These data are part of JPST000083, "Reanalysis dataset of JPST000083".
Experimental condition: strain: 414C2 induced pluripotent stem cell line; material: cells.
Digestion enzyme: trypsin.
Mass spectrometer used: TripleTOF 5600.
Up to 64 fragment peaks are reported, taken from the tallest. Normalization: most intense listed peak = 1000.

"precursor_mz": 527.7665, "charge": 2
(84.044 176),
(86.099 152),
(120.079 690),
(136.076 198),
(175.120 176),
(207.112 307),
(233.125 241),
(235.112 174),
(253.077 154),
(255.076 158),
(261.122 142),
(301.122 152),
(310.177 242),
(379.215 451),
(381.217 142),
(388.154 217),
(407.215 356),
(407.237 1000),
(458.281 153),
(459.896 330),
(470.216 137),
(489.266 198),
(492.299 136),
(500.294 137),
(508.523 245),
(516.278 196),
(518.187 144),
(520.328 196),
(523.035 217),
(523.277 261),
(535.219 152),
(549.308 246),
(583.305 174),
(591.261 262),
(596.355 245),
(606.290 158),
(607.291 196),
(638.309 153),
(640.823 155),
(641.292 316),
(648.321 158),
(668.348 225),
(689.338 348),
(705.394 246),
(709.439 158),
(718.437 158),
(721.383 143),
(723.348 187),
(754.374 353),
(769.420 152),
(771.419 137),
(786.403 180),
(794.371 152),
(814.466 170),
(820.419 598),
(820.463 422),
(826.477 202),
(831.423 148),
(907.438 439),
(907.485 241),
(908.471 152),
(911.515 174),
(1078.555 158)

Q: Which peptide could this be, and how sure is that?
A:
1. FSDNALPYK - 99%

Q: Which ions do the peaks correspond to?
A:
| m/z | ion |
|---|---|
| 310.177 | y2 |
| 407.237 | y3 |
| 705.394 | y6 |
| 820.419 | y7 |
| 907.438 | y8 |
| 235.112 | b2 |
| 535.219 | b5 |
| 518.187 | b5-NH3 |
| 207.112 | a2 |
| 120.079 | immonium F |
| 136.076 | immonium Y |

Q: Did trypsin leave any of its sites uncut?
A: The peptide contains none.

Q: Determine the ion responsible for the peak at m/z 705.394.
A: The peak at m/z 705.394 comes from y6, that is, the last 6 residues (NALPYK), charge 1+.